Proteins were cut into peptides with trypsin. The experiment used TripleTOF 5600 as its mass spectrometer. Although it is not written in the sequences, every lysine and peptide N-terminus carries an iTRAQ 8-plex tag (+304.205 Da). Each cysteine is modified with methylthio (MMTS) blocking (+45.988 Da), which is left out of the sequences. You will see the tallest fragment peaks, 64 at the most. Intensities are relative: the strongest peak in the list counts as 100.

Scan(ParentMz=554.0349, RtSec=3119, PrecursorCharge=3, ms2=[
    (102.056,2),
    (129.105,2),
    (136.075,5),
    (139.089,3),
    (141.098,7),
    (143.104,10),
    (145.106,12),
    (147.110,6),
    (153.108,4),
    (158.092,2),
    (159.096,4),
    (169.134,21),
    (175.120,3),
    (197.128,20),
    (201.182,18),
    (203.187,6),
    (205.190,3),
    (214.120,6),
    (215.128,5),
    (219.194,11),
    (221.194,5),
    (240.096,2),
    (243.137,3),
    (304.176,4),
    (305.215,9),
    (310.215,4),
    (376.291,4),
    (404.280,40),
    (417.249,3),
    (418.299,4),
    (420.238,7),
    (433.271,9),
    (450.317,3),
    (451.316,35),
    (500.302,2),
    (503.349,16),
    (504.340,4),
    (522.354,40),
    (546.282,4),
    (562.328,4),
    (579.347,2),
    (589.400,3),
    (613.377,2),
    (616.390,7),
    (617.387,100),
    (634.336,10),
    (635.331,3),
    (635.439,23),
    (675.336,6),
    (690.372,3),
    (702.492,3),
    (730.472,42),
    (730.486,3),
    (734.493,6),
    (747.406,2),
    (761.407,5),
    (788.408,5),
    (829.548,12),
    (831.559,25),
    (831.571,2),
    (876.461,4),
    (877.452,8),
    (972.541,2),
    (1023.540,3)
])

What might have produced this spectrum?
  VVNIVPVIAK: very strong

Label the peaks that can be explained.
169.13: internal VP-CO
197.13: internal VP
214.12: internal VN
305.22: tag ion
404.28: b1
451.32: y1
503.35: b2
522.35: y2
589.40: a3
617.39: b3
635.44: y3
730.47: b4
829.55: b5
831.56: y5